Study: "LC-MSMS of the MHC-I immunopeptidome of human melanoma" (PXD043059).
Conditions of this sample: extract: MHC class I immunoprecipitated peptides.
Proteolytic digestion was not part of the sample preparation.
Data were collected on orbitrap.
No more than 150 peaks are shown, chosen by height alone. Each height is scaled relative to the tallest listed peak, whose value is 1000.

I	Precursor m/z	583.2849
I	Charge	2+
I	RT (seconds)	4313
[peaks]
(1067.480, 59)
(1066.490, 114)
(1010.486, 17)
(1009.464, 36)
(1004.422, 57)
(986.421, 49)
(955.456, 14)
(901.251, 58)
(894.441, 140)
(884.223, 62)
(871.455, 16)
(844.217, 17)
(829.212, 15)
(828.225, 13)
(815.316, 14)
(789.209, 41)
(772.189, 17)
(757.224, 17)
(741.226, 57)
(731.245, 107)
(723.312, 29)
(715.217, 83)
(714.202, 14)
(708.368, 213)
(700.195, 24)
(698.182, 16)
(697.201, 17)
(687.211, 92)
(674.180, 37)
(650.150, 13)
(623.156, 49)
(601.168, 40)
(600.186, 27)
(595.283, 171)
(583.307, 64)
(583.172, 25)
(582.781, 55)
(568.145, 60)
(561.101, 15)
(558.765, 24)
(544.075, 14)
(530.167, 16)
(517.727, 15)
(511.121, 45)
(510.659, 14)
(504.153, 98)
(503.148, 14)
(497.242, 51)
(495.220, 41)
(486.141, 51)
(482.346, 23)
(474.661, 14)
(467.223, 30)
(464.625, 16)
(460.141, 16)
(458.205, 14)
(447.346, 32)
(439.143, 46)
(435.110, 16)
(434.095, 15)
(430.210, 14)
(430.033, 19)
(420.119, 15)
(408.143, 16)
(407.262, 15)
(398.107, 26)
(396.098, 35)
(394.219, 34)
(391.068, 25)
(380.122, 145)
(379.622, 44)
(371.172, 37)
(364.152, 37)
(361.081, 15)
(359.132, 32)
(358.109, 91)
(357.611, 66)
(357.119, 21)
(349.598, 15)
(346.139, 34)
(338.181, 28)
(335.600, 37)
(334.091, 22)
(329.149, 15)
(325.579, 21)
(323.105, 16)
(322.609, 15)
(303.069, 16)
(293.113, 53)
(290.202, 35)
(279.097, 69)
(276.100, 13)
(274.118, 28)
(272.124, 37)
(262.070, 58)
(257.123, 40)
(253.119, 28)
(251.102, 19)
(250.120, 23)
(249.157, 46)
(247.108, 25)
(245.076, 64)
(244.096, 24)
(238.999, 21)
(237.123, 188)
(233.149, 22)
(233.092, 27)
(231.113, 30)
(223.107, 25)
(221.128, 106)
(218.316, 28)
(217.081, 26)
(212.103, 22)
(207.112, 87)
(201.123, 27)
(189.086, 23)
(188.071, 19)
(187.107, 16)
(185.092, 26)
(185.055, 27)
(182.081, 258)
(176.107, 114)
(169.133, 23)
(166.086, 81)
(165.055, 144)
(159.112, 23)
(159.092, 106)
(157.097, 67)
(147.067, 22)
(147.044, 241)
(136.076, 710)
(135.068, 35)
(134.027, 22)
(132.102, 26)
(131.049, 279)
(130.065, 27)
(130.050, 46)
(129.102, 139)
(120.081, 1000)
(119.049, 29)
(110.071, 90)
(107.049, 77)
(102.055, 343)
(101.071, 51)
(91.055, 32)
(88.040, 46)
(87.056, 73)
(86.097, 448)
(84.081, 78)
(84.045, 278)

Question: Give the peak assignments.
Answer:
- 84.05: Imm-E-H2O
- 86.10: Imm-L/I
- 88.04: Imm-D
- 101.07: Imm-Q
- 102.06: Imm-E
- 129.10: a2+
- 136.08: Imm-Y
- 157.10: b2+
- 159.09: Imm-W
- 182.08: y1+
- 272.12: b3+
- 338.18: y2+
- 359.13: internal GDW
- 430.21: a4+
- 458.21: b4+
- 467.22: y3+
- 595.28: y4+
- 708.37: y5+
- 894.44: y6+
- 1009.46: y7+
- 1066.49: y8+

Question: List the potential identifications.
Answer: VGDWLQERY
Estimated confidence: confident

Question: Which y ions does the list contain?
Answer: y1, y2, y3, y4, y5, y6, y7 and y8.